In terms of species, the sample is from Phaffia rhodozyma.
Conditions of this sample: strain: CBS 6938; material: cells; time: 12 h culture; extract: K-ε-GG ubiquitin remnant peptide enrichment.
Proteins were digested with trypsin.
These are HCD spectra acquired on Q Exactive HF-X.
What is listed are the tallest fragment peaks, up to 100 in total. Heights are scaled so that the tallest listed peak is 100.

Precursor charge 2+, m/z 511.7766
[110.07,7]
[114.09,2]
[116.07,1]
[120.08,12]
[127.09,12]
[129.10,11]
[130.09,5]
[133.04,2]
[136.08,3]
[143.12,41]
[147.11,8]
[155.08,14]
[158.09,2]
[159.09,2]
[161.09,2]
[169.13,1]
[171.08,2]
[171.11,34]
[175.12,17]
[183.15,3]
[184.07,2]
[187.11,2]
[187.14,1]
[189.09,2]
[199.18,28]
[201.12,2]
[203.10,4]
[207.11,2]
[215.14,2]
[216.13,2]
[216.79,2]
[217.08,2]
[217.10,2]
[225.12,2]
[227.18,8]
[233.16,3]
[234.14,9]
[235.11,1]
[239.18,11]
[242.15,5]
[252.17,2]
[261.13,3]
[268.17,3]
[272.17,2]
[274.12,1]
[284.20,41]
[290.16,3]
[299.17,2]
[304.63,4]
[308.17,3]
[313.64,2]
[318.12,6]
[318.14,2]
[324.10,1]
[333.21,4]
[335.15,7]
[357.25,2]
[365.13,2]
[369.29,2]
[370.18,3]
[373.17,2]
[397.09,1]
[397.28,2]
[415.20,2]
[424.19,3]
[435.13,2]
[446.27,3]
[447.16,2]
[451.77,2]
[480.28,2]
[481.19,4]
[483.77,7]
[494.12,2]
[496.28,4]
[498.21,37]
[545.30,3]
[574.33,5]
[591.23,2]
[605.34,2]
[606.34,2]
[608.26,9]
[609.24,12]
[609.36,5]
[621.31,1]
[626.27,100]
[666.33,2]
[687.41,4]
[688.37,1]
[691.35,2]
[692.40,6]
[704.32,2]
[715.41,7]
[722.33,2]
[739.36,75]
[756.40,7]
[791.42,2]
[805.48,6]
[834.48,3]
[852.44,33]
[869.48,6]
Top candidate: GLLIQYC(+57.02)R (99%)
PTMs: carbamidomethylation on C7 | Calculated monoisotopic mass: 1021.5379 Da | Mass error: +0.7 ppm | Backbone bonds with an ion: 6 of 7 | Protein match: Hsp90 chaperone protein kinase-targeting subunit (A0A0F7SUU7) | Position in protein: 298-305 | Protein's organism: Phaffia rhodozyma
Matched peaks:
m/z 133.04: C(cam) immonium
m/z 136.08: Y immonium
m/z 143.12: a2
m/z 158.09: y1-17
m/z 171.11: b2
m/z 175.12: y1
m/z 199.18: internal LL-28
m/z 227.18: internal LL
m/z 242.15: internal IQ
m/z 284.20: b3
m/z 313.64: y4^2+
m/z 318.12: y2-17
m/z 324.10: internal YC(+57.02)
m/z 335.15: y2
m/z 369.29: a4
m/z 370.18: y5^2+
m/z 397.28: b4
m/z 481.19: y3-17
m/z 498.21: y3
m/z 608.26: y4-18
m/z 609.24: y4-17
m/z 626.27: y4
m/z 722.33: y5-17
m/z 739.36: y5
m/z 852.44: y6